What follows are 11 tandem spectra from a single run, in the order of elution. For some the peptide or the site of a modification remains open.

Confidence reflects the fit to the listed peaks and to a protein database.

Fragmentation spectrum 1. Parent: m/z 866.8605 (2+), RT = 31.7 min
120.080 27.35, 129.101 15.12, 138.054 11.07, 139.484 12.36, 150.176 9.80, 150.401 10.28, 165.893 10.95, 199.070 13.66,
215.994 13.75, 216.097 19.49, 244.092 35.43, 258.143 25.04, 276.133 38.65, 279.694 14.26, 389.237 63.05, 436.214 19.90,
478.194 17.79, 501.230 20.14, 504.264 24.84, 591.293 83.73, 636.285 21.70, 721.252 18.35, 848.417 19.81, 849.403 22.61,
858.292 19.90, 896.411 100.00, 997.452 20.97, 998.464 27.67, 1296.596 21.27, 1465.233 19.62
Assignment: NEQSEM(+15.99)TPYAESSSR at M+1
How sure: high
Modifications: oxidation on M6
Assigned peaks: 216.097 [a(2)], 244.092 [b(2)], 436.214 [y(4)], 636.285 [y(6)], 896.411 [y(8)], 997.452 [y(9)], 998.464 [y(9) 13C]

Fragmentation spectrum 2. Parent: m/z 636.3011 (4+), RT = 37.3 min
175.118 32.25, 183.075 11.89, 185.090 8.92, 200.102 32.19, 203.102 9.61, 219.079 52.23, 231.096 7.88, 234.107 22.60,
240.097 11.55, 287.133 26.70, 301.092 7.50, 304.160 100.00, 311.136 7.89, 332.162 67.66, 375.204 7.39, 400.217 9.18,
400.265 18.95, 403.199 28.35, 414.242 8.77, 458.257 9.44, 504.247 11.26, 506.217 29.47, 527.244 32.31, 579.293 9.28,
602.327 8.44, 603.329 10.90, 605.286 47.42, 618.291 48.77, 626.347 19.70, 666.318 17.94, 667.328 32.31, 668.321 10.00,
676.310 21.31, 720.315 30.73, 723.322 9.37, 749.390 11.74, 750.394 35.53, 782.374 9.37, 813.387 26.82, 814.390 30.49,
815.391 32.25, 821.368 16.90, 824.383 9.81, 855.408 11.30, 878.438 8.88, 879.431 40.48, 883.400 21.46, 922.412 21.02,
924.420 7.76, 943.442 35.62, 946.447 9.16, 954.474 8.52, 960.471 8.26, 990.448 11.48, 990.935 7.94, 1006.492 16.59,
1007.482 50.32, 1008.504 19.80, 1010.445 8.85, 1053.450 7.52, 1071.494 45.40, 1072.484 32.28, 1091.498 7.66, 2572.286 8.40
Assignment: KTETTDVSDERKPMTTDVSDER at M+2
How sure: very high
Modifications: none
Assigned peaks: 175.118 [y(1)], 287.133 [y(2)-NH3], 304.160 [y(2)], 414.242 [ERK internal], 506.217 [y(4)], 605.286 [y(5)], 676.310 [b(6)], 720.315 [y(6)], 782.374 [y(13)^2], 821.368 [y(7)], 883.400 [y(15)^2], 922.412 [y(8)], 924.420 [y(16)-NH3^2], 990.448 [y(17)^2], 1053.450 [y(9)], 1091.498 [y(19)^2]

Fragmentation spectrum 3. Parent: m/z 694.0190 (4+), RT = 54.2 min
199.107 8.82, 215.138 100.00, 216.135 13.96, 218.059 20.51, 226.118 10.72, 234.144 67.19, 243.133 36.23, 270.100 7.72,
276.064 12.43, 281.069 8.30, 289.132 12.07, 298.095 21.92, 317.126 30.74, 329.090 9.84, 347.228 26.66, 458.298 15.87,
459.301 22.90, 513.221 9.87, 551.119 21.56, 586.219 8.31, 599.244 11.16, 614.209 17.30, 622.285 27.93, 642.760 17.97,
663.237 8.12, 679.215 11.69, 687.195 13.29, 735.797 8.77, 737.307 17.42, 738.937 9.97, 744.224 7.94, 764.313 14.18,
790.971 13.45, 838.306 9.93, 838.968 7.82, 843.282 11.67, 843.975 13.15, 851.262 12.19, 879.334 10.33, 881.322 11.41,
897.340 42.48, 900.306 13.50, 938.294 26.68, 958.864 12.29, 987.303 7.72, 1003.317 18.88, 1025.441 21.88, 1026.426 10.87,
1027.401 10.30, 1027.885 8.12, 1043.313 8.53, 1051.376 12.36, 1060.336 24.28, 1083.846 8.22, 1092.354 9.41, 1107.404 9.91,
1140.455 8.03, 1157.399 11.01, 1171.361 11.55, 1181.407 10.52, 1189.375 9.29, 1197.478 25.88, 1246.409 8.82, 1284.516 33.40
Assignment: LEC(+57.02)GVC(+57.02)HC(+57.02)NDGWSGDKC(+57.02)DC(+57.02)DISK at M+1
How sure: high
Modifications: carbamidomethylation on C3, carbamidomethylation on C6, carbamidomethylation on C8, carbamidomethylation on C17 and carbamidomethylation on C19
From protein: Integrin beta (MEDL_52080, A0A8S3UF43)
Assigned peaks: 215.138 [a(2)], 216.135 [y(2)-H2O], 218.059 [C(+57.02)G internal], 234.144 [y(2)], 243.133 [b(2)], 270.100 [C(+57.02)H-CO internal], 276.064 [C(+57.02)D internal], 289.132 [KC(+57.02) internal], 298.095 [C(+57.02)H internal], 317.126 [C(+57.02)GV internal], 347.228 [y(3)], 513.221 [y(8)^2], 551.119 [C(+57.02)DC(+57.02)D internal], 599.244 [y(10)^2], 614.209 [b(10)-H2O^2], 622.285 [y(5)], 642.760 [y(11)^2], 735.797 [y(12)^2], 737.307 [y(6)], 764.313 [y(13)^2], 843.975 [y(21)^3], 879.334 [y(7)-H2O], 897.340 [y(7)], 958.864 [y(16)^2], 1025.441 [y(8)], 1027.401 [y(17)^2], 1107.404 [y(18)^2], 1140.455 [y(9)], 1197.478 [y(10)], 1284.516 [y(11)]

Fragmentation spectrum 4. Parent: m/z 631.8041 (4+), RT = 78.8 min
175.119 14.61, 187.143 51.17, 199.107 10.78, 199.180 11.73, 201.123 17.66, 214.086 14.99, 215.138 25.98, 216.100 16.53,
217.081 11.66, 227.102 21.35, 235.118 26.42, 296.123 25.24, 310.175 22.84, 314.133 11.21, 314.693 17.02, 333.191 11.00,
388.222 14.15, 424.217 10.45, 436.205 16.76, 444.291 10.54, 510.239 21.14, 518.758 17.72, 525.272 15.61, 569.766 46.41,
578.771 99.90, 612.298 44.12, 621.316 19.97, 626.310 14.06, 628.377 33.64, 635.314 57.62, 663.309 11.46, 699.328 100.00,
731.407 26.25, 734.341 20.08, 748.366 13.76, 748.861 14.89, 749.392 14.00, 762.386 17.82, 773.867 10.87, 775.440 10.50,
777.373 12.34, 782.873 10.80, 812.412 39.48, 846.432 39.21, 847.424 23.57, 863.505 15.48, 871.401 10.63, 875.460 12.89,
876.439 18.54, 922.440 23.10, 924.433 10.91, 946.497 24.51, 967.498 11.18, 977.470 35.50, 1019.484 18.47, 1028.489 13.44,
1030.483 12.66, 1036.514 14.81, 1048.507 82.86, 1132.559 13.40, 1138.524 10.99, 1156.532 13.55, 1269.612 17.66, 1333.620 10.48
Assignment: HPLEQEHLGDLPESELSSTNYK at M+1
How sure: very high
Modifications: none
From protein: ABCC9 (MEDL_63828, A0A8S3VBW3)
Assigned peaks: 199.107 [PE-CO internal], 201.123 [LS internal], 217.081 [ES internal], 227.102 [PE internal], 235.118 [b(2)], 296.123 [PES-H2O internal], 310.175 [y(2)], 314.133 [PES internal], 424.217 [y(3)], 436.205 [b(7)^2], 569.766 [b(10)-H2O^2], 578.771 [b(10)^2], 612.298 [y(5)], 626.310 [b(11)-H2O^2], 635.314 [b(11)^2], 699.328 [y(6)], 734.341 [b(6)], 748.366 [b(13)^2], 748.861 [b(13)^2 13C], 782.873 [b(14)-H2O^2], 812.412 [y(7)], 871.401 [b(7)], 924.433 [y(8)-NH3], 1028.489 [y(9)], 1138.524 [b(10)-H2O], 1156.532 [b(10)], 1269.612 [b(11)]

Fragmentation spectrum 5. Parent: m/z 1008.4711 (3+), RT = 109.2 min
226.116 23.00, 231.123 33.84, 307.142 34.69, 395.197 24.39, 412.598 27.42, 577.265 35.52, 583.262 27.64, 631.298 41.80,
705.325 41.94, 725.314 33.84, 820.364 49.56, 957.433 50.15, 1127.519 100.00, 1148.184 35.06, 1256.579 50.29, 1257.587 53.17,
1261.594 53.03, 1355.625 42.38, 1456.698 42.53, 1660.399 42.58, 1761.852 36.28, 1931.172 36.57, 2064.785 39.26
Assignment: KHEAFFSDLDAYGSVVEGLHDQAQAC(+57.02)K at M+1
How sure: high
Modifications: carbamidomethylation on C26
From protein: SPTA (MEDL_68691, A0A8S3VPY6)
Assigned peaks: 307.142 [y(2)], 395.197 [b(3)], 577.265 [y(5)], 631.298 [b(11)^2], 705.325 [y(6)], 820.364 [y(7)], 957.433 [y(8)], 1127.519 [y(10)], 1256.579 [y(11)], 1257.587 [y(11) 13C], 1261.594 [b(11)], 1355.625 [y(12)], 1761.852 [y(16)]

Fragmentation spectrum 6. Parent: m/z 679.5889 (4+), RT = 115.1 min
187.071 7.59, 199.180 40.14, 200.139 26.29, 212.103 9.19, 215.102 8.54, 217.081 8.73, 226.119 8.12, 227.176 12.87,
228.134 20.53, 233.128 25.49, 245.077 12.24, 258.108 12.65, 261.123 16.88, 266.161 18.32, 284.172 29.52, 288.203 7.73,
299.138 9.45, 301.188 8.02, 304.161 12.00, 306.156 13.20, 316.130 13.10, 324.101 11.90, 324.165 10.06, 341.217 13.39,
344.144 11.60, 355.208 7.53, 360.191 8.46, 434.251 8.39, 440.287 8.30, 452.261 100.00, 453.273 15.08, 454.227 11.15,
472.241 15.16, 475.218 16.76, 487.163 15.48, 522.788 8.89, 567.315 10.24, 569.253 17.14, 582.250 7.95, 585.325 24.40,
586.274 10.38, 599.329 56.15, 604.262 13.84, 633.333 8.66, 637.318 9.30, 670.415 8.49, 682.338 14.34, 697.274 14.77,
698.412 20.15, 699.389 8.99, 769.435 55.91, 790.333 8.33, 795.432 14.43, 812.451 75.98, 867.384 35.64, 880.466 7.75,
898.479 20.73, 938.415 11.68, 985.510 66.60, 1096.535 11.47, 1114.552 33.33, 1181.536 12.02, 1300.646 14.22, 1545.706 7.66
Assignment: unidentified

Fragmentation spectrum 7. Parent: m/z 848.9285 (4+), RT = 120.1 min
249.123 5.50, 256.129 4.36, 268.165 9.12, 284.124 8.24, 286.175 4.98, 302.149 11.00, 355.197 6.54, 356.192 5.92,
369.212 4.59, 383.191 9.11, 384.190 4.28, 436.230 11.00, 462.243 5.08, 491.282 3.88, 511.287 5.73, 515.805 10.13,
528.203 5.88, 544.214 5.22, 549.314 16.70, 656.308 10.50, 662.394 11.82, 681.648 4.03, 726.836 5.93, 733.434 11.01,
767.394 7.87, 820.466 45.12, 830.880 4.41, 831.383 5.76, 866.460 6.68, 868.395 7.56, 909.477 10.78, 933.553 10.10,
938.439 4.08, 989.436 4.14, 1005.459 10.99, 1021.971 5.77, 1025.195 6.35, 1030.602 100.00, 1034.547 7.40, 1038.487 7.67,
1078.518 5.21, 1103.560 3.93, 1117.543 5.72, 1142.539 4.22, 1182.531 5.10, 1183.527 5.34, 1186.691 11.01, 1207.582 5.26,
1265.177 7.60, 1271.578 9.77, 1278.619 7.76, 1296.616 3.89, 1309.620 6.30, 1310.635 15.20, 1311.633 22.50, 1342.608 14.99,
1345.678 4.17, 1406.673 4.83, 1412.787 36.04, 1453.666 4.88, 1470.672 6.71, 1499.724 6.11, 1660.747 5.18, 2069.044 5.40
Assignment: FTAPASQC(+57.02)PNIHPDWEKPEGVPISAIIFGGR at M+1
How sure: high
Next best: FTAPASQC(+57.02)PN(+0.98)IHPDWEKPEGVPISAIIFGGR (very low)
Either deamidation, or the instrument picked a heavier isotope.
Modifications: carbamidomethylation on C8
From protein: phosphoenolpyruvate carboxykinase (GTP) (MEDL_62370, A0A8S3UYT5)
Assigned peaks (first sequence): 249.123 [b(2)], 256.129 [PAS internal], 284.124 [PEG internal], 302.149 [b(3)-H2O], 355.197 [EKP internal], 369.212 [PISA internal], 383.191 [PEGV internal], 384.190 [PASQ internal], 436.230 [y(4)], 462.243 [PNIH internal], 515.805 [y(10)^2], 544.214 [PASQC(+57.02) internal], 549.314 [y(5)], 662.394 [y(6)], 733.434 [y(7)], 820.466 [y(8)], 933.553 [y(9)], 1030.602 [y(10)], 1034.547 [y(19)^2], 1186.691 [y(12)], 1412.787 [y(14)]

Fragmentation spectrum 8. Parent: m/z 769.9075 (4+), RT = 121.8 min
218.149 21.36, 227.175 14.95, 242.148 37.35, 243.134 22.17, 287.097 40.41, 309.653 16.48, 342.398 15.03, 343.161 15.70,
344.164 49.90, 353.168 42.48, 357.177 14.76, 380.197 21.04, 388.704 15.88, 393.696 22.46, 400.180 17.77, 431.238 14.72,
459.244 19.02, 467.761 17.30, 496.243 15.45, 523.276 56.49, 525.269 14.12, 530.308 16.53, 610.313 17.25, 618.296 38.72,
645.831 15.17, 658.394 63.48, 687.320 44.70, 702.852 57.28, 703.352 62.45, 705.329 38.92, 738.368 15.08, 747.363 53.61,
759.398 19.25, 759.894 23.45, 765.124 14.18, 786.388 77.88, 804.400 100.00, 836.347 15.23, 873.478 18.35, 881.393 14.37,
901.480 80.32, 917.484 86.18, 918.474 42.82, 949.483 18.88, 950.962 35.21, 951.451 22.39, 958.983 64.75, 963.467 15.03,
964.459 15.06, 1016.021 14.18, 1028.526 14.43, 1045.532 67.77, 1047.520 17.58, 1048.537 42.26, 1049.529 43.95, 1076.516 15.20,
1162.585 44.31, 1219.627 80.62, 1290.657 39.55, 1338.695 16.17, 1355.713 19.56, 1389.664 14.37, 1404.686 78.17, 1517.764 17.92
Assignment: HTHLESVLQIGNDLINAGNFGADKVQQR at M+2
How sure: high
Modifications: none
From protein: Spectrin beta chain (MEDL_33066, A0A8S3SNE2)
Assigned peaks: 227.175 [LI internal], 242.148 [LQ internal], 243.134 [LE internal], 287.097 [GND internal], 309.653 [b(5)^2], 343.161 [NDL internal], 344.164 [b(6)-H2O^2], 353.168 [b(6)^2], 393.696 [b(7)-H2O^2], 400.180 [IGND internal], 431.238 [y(3)], 459.244 [b(8)^2], 523.276 [b(9)^2], 530.308 [y(4)], 610.313 [y(11)^2], 618.296 [b(5)], 645.831 [y(12)^2], 658.394 [y(5)], 687.320 [b(6)-H2O], 702.852 [y(13)^2], 703.352 [y(13)^2 13C], 705.329 [b(6)], 759.398 [y(14)^2], 759.894 [y(14)^2 13C], 786.388 [b(7)-H2O], 804.400 [b(7)], 901.480 [y(8)], 917.484 [b(8)], 958.983 [y(18)^2], 1028.526 [b(9)-NH3], 1045.532 [b(9)], 1048.537 [y(9)], 1162.585 [y(10)], 1219.627 [y(11)], 1290.657 [y(12)], 1404.686 [y(13)], 1517.764 [y(14)]

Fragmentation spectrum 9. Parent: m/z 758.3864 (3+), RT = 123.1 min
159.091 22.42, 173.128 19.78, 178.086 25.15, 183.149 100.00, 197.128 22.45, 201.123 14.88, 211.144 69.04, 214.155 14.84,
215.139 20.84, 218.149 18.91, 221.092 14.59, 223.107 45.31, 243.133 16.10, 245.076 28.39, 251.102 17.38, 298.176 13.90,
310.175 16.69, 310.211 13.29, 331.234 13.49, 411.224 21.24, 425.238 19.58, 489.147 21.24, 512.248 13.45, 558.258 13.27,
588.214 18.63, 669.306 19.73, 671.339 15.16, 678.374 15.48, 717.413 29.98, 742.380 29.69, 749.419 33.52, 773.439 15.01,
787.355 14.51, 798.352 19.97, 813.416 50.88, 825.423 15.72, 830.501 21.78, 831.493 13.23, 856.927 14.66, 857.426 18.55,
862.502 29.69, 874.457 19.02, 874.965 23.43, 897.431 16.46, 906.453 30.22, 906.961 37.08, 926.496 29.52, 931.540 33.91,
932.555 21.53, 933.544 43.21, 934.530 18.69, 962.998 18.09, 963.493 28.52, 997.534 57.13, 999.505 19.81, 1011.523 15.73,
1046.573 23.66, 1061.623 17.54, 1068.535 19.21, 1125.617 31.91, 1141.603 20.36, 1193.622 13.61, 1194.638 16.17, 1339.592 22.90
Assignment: YSPLVDEDEVKALAALM(+15.99)TYK at M+1
How sure: very high
Modifications: oxidation on M17
Assigned peaks: 223.107 [a(2)], 251.102 [b(2)], 298.176 [SPL internal], 310.175 [y(2)], 310.211 [PLV internal], 411.224 [y(3)], 425.238 [PLVD internal], 489.147 [DEDE internal], 558.258 [y(4)], 669.306 [PLVDED internal], 671.339 [y(5)], 742.380 [y(6)], 749.419 [y(7)-CH4SO], 813.416 [y(7)], 856.927 [y(15)^2], 857.426 [y(15)^2 13C], 862.502 [y(8)-CH4SO], 874.457 [y(16)-CH4SO^2], 874.965 [y(16)-CH4SO^2 13C], 906.453 [y(16)^2], 906.961 [y(16)^2 13C], 926.496 [y(8)], 962.998 [y(17)^2], 963.493 [y(17)^2 13C], 997.534 [y(9)], 1011.523 [y(18)^2], 1125.617 [y(10)]

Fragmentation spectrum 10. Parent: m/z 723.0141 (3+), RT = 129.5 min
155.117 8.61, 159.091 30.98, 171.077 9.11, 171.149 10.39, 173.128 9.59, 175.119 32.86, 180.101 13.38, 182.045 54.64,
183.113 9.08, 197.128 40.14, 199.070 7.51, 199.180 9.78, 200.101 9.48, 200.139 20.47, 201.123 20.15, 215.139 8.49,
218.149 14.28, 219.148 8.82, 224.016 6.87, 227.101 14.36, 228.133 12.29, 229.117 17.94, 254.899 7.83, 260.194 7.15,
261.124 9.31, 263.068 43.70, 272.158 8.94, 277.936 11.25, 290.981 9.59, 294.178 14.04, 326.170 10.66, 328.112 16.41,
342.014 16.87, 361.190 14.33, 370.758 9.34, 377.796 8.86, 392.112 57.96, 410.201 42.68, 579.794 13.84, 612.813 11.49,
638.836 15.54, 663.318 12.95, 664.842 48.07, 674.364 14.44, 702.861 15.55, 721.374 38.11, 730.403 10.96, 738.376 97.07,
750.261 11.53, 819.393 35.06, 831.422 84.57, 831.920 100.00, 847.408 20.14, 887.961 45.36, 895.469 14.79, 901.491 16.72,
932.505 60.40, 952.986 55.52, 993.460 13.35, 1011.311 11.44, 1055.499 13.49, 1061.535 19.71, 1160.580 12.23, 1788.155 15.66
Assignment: DM(+15.99)ELWAQVLVEDNEFRR at M+1
How sure: very high
Modifications: oxidation on M2
From protein: Clathrin heavy chain (MEDL_5852, A0A8S3Q3R5)
Assigned peaks: 159.091 [imm(W)], 175.119 [y(1)], 199.070 [b(2)-CH4SO], 263.068 [b(2)], 328.112 [b(3)-CH4SO], 361.190 [y(5)^2], 392.112 [b(3)], 638.836 [y(10)^2], 702.861 [y(11)^2], 721.374 [y(5)], 738.376 [y(12)^2], 831.422 [y(13)^2], 831.920 [y(13)^2 13C], 887.961 [y(14)^2], 1160.580 [y(9)-NH3]

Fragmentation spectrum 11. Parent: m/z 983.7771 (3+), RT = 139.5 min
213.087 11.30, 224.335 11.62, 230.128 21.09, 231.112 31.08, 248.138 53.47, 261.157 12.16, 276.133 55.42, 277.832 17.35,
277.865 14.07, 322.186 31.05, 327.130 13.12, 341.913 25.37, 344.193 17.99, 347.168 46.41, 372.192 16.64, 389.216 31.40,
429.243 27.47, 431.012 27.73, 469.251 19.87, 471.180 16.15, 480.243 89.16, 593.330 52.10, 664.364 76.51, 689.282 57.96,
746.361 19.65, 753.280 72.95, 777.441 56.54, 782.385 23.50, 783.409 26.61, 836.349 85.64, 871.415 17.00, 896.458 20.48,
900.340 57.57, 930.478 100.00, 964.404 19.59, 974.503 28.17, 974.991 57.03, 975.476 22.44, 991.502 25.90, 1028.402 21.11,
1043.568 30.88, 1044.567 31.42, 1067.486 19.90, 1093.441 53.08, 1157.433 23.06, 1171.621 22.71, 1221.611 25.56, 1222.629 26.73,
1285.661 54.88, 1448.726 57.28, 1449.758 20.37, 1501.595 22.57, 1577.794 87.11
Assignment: LAHFLSNFLQNVDEYEQFGSM(+15.99)DGDR at M+1
How sure: very high
Modifications: oxidation on M21
From protein: GPR158/179 extracellular domain-containing protein (MEDL_33437, A0A8S3SHR1)
Assigned peaks: 322.186 [b(3)], 347.168 [y(3)], 389.216 [FLQ internal], 469.251 [b(4)], 689.282 [y(7)-CH4SO], 753.280 [y(7)], 783.409 [b(7)], 836.349 [y(8)-CH4SO], 900.340 [y(8)], 930.478 [b(8)], 964.404 [y(9)-CH4SO], 1028.402 [y(9)], 1043.568 [b(9)], 1044.567 [b(9) 13C], 1093.441 [y(10)-CH4SO], 1157.433 [y(10)], 1171.621 [b(10)], 1285.661 [b(11)]

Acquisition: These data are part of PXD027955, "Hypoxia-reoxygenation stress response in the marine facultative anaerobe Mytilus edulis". The sample was prepared from Mytilus edulis. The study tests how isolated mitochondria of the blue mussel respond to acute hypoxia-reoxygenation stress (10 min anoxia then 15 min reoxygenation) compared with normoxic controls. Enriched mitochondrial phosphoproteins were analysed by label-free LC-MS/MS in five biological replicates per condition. Experimental condition: material: digestive gland mitochondria; extract: phosphoprotein enrichment; treatment: hypoxia-reoxygenation (10 min anoxia, 15 min reoxygenation). Protease used: trypsin. What were the spectra measured on? Q Exactive.